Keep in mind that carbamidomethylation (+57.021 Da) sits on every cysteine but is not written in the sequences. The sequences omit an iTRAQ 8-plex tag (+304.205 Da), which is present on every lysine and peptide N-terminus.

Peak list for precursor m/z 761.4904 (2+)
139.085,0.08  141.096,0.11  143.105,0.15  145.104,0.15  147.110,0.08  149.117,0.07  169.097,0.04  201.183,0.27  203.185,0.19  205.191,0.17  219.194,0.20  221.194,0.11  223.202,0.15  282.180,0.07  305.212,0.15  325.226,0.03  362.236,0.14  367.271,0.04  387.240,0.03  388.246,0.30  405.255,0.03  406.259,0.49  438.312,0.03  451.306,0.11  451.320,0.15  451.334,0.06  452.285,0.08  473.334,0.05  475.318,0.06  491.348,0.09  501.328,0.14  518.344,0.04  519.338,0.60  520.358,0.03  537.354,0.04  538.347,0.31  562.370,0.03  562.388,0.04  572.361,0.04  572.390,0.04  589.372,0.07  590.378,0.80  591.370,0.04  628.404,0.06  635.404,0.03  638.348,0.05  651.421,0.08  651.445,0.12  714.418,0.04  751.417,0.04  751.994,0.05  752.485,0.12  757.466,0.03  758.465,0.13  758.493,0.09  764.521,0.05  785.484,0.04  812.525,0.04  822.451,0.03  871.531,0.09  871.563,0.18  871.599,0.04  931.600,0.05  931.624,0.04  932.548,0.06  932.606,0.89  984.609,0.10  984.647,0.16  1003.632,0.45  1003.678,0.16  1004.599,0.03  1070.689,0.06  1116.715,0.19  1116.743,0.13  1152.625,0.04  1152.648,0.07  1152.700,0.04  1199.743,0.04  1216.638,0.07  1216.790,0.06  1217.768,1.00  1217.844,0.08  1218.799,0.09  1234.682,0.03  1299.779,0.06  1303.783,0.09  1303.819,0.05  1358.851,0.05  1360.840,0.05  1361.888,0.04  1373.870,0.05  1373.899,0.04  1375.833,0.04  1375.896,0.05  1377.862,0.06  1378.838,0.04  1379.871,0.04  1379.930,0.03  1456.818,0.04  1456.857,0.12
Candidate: TIAPALISK, 0.99
Theoretical neutral mass: 1520.9751 Da; Intensity explained: 43%; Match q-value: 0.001; Source protein: phosphopyruvate hydratase (ENO1, A0ABI8AHC4); Taxon: Felis catus; Neutral mass: 1520.966 Da; Order taken from the database: P4-A5
Marked peaks: 169.097 = int(AP); 282.180 = int(IAP); 305.212 = intact tag; 406.259 = b1; 451.320 = y1; 491.348 = a2; 501.328 = b2-H2O; 519.338 = b2; 538.347 = y2; 562.388 = a3; 572.361 = b3-H2O; 590.378 = b3; 651.445 = y3; 752.485 = precursor-H2O++; 758.465 = b5; 764.521 = y4; 871.563 = b6; 932.606 = y6; 984.647 = b7; 1003.632 = y7; 1116.743 = y8

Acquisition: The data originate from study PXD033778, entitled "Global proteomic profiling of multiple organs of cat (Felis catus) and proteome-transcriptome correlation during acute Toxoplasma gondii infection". The biological source of the sample is Felis catus. Recorded for this sample: time: 7 days post-infection. The peptides result from digestion with trypsin. Measurements were performed with TripleTOF 5600 as the instrument.